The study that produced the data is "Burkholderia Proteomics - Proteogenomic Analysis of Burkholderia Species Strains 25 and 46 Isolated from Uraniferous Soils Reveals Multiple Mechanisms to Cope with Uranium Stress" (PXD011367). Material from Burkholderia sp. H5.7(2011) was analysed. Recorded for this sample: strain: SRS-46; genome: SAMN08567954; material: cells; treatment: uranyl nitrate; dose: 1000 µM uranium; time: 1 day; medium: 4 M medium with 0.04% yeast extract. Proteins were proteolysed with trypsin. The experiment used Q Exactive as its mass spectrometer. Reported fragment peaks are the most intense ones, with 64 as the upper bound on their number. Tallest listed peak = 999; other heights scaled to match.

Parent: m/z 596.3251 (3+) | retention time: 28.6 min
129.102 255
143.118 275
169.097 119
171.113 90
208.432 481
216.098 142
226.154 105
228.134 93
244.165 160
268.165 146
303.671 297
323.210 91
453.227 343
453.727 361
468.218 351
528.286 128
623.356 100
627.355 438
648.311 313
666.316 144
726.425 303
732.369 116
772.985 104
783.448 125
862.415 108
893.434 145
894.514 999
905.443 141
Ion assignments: 528.29 (y4) | 627.36 (y5) | 726.43 (y6) | 894.51 (y8) | 468.22 (b4) | 666.32 (b6) | 893.43 (b8) | 648.31 (b6-H2O) | 143.12 (int. AV-CO) | 169.10 (int. AP) | 171.11 (int. AV) | 228.13 (int. VQ) | 268.17 (int. PAV)
Likeliest peptide: TTH(cam)APTVQPAVVQQPR (25%) or (cam)-TTHAPTVQPAVVQQPR (15%) or none of these (60%)
Too few site-determining ions to place the modification firmly.